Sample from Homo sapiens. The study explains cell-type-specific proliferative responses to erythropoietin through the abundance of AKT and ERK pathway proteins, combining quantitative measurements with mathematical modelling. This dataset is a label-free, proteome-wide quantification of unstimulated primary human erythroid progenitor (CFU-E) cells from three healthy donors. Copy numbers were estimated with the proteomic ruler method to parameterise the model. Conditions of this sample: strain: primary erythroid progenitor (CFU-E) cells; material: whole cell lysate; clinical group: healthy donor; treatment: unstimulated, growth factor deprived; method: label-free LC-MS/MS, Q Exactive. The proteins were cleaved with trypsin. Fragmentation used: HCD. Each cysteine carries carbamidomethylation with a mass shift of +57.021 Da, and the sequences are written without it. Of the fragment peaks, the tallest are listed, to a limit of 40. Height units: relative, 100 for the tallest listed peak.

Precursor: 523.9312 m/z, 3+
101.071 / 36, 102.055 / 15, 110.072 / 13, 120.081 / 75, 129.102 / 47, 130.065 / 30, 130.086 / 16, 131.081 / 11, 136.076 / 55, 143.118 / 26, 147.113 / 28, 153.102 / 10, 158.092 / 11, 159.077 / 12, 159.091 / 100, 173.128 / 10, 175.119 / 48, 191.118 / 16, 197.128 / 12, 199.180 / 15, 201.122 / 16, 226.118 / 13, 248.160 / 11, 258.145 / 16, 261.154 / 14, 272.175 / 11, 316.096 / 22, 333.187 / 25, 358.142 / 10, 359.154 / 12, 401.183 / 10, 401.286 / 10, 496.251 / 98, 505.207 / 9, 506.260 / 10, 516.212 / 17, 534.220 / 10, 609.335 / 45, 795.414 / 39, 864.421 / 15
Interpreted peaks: 175.119 y1 +R; 333.187 y3 +SA; 496.251 y4 +Y; 609.335 y5 +L; 795.414 y6 +W; 534.220 b5; 158.092 y1-NH3; 316.096 b3-H2O; 516.212 b5-H2O; 102.055 a1; 131.081 int(SA-CO); 159.077 int(SA); 173.128 int(LS-CO); 201.122 int(LS); 258.145 int(GLS); 101.071 immonium Q; 136.076 immonium Y; 159.091 immonium W
Suggested sequence: EM[Oxidation]GLSLQWLYSAR (confidence 0.99)
Mass error: +3.9 ppm; Backbone bonds with an ion: 6 of 12; Protein match: Transferrin receptor protein 1 (TFRC, P02786); Location: 634-646; Protein's organism: Homo sapiens; Observed mass: 1568.772 Da